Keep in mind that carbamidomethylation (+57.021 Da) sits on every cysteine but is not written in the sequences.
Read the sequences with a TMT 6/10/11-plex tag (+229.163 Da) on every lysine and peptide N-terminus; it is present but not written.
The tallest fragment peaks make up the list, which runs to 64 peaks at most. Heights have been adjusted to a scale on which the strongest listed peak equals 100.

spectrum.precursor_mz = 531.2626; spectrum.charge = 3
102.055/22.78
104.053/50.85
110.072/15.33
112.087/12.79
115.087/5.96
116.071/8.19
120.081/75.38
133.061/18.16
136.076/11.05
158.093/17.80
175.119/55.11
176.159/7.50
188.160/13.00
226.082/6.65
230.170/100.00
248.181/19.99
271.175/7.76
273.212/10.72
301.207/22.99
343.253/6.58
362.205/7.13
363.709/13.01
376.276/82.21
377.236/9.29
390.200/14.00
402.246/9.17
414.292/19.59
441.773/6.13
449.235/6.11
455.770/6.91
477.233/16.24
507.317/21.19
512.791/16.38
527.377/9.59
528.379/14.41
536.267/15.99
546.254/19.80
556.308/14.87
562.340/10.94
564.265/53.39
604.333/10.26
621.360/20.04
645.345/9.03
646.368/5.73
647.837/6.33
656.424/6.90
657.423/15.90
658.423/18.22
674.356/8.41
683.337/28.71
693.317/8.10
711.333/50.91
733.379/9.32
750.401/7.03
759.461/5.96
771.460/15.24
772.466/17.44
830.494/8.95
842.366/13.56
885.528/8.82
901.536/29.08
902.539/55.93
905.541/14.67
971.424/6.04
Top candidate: CSSFMENMK
Reliability: confident, 99%
Other candidates: none
Mods: only the fixed ones
Chemical formula: C61[13C]8H112N14[15N]2O20S3
Matched intensity: 52%
Bond coverage: 8 of 8
Measured neutral mass: 1590.766 Da
Residues whose order the peaks leave open: none
Assigned peaks:
102.06,immonium E
104.05,immonium M
120.08,immonium F
230.17,whole tag
362.21,a_1
376.28,y_1
390.20,b_1
449.24,a_2
477.23,b_2
507.32,y_2
536.27,a_3
546.25,b_3-H2O
564.27,b_3
604.33,y_3-NH3
621.36,y_3
683.34,a_4
693.32,b_4-H2O
711.33,b_4
733.38,y_4-NH3
750.40,y_4
842.37,b_5
971.42,b_6

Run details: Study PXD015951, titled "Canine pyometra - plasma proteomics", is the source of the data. The sample under study is from Canis lupus familiaris. Plasma proteome profiles of dogs with pyometra, a uterine inflammatory disease from secondary bacterial infection, were compared with clinically healthy dogs. Six healthy and six affected bitches were analysed with TMT sixplex labelling, with a pooled internal standard in each set. Sample details: material: blood plasma. Proteins were proteolysed with trypsin. Which instrument? Q Exactive Plus.